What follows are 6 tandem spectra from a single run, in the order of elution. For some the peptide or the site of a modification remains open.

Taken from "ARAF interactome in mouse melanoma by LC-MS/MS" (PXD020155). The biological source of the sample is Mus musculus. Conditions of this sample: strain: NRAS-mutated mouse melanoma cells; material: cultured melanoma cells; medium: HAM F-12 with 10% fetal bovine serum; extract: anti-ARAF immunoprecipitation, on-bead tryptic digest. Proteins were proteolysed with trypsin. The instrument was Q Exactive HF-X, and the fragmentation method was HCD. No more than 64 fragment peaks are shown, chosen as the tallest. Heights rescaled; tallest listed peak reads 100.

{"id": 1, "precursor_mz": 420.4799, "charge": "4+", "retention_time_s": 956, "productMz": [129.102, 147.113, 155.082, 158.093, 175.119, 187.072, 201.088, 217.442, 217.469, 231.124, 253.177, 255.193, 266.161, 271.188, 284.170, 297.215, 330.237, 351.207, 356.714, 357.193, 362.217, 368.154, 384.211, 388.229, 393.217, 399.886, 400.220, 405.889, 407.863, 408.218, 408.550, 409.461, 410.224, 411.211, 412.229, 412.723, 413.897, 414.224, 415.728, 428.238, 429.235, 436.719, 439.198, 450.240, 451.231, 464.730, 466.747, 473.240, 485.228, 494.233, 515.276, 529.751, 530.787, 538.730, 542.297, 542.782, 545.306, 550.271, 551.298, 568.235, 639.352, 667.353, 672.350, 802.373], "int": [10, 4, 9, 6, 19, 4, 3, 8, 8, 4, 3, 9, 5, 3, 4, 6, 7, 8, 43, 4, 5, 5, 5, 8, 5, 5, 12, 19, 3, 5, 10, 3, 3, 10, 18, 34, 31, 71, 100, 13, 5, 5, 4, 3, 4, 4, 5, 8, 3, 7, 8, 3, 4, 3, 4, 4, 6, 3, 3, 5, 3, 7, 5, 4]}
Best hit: unknown
Neutral mass: 1677.890 Da

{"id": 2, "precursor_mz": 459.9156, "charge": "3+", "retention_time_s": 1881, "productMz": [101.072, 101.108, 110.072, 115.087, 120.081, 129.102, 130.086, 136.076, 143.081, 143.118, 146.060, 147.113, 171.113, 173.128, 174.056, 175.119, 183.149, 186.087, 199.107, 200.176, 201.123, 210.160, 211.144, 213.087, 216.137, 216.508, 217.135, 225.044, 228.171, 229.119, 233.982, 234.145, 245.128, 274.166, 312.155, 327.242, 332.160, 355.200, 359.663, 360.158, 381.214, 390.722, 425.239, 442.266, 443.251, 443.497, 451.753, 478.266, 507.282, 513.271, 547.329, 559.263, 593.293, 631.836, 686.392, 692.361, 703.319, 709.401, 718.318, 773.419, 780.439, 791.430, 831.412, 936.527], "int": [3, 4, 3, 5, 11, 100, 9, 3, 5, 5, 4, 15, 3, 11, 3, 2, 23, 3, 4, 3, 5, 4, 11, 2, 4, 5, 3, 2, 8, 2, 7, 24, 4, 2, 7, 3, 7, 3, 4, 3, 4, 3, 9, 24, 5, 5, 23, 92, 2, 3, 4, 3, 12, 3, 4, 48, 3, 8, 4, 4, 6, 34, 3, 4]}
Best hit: not identified
Neutral mass: 1376.725 Da

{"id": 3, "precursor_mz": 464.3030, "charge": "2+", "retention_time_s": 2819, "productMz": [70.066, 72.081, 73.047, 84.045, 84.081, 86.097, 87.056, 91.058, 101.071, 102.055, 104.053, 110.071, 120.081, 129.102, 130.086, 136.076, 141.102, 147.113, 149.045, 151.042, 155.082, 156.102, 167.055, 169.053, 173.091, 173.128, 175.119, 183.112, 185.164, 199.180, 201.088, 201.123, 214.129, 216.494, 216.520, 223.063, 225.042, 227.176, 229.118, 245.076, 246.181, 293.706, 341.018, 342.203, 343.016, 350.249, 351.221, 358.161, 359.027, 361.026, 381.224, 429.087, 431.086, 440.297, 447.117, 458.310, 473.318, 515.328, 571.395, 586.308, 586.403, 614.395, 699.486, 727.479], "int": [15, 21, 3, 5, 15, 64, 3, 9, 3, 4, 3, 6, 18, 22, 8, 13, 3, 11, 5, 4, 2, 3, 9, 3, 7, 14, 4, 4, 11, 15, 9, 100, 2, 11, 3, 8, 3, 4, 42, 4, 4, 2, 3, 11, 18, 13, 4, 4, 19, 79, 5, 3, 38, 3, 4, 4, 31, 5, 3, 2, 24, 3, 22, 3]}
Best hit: DILIGRIK - 30%
Neutral mass: 926.591 Da
Annotation: immonium K-NH3 at 84.081, immonium L/I at 86.097, y1-H2O+ at 129.102, y1-NH3+ at 130.086, y1+ at 147.113, internal IL-CO at 199.180, a2+ at 201.123, internal GR at 214.129, internal IL at 227.176, b2+ at 229.118, y5++ at 293.706, b3+ at 342.203, y6++ at 350.249, internal LIGR at 440.297, y4+ at 473.318, y5+ at 586.403, y6+ at 699.486

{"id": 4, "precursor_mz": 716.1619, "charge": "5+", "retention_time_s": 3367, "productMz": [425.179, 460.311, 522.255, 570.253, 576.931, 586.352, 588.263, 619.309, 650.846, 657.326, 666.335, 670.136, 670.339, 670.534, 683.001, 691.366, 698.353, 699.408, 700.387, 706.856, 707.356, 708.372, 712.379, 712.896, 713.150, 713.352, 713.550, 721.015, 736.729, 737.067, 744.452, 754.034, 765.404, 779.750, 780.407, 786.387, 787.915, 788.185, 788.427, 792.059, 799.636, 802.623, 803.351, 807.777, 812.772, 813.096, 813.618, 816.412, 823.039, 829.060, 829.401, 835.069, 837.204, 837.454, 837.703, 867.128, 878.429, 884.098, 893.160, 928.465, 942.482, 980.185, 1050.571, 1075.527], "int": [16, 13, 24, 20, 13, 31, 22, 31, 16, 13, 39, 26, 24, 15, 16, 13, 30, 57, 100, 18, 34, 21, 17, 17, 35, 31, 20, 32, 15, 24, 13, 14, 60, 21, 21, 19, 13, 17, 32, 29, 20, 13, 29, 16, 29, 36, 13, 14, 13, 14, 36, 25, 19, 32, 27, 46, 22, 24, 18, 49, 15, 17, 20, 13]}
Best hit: unassigned
Neutral mass: 3575.773 Da

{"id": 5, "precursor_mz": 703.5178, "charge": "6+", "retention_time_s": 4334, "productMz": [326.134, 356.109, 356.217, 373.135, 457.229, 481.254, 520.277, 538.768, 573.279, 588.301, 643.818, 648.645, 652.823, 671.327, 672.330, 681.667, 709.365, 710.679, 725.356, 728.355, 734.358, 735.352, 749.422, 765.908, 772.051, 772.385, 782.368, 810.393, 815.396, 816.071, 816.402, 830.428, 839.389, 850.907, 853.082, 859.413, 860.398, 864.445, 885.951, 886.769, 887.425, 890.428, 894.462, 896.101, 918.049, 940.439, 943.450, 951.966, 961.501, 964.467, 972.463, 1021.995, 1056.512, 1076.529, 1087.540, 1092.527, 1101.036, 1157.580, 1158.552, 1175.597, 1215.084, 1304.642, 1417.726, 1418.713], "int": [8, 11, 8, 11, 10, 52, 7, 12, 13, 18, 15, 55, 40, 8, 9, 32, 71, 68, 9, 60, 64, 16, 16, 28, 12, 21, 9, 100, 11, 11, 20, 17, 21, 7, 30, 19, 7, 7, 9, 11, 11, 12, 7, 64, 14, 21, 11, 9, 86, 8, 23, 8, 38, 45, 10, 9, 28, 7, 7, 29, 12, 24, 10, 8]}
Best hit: no reliable match
Neutral mass: 4215.063 Da

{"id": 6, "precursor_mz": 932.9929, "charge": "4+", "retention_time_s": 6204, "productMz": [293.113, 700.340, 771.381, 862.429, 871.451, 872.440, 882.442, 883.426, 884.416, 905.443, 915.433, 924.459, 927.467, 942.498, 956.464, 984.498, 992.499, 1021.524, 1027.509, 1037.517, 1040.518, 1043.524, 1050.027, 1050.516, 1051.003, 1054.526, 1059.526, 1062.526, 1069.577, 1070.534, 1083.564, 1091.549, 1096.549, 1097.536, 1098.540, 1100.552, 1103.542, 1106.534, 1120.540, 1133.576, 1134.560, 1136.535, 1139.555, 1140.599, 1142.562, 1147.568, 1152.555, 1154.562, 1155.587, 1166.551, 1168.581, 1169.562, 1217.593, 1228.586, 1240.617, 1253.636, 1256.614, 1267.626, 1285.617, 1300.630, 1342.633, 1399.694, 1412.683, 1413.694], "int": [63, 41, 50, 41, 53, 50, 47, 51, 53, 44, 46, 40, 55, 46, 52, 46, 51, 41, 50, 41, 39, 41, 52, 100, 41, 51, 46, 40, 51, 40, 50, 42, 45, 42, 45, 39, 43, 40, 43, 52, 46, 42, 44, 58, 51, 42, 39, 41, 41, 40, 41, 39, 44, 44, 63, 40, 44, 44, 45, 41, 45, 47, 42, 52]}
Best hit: no confident match
Neutral mass: 3727.942 Da